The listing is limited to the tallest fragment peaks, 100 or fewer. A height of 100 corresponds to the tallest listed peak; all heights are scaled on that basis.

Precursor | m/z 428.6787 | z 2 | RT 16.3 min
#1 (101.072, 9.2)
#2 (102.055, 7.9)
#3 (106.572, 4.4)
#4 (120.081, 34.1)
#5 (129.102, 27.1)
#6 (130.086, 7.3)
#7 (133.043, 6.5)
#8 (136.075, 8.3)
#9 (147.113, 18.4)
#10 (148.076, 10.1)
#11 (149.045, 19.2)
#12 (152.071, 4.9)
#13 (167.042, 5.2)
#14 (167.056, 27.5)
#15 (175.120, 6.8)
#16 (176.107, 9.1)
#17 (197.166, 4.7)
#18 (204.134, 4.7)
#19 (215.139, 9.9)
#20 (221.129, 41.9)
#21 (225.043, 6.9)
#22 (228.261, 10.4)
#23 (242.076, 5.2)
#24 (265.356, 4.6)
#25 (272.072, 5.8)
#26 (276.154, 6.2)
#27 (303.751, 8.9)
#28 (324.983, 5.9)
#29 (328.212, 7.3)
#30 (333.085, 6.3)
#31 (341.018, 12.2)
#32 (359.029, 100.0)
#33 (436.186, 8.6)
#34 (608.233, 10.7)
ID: TFGDC[Carbamidomethyl]EK
Probability correct: 95%
Mods: carbamidomethylation on C5 | Elemental formula: C35H53N9O14S | Precursor error: -0.5 ppm | Intensity explained: 38% | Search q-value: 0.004 | From protein: serine--tRNA ligase (SerRS, Q9VQL1) | Location: 159-165 | Species: Drosophila melanogaster | Residues the ladder does not order: T1-F2, G3-D4
Fragment ions:
* 102.055 = immonium E
* 120.081 = immonium F
* 129.102 = y1-H2O+
* 130.086 = y1-NH3+
* 133.043 = immonium C(cam)
* 147.113 = y1+
* 221.129 = a2+
* 276.154 = y2+
* 333.085 = internal GDC[Carbamidomethyl]
* 436.186 = y3+
* 608.233 = y5+

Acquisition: Sample origin: Drosophila melanogaster. Experimental condition: extract: affinity pull-down. Protease for the digest: trypsin. How were the spectra acquired? On Q Exactive, using HCD.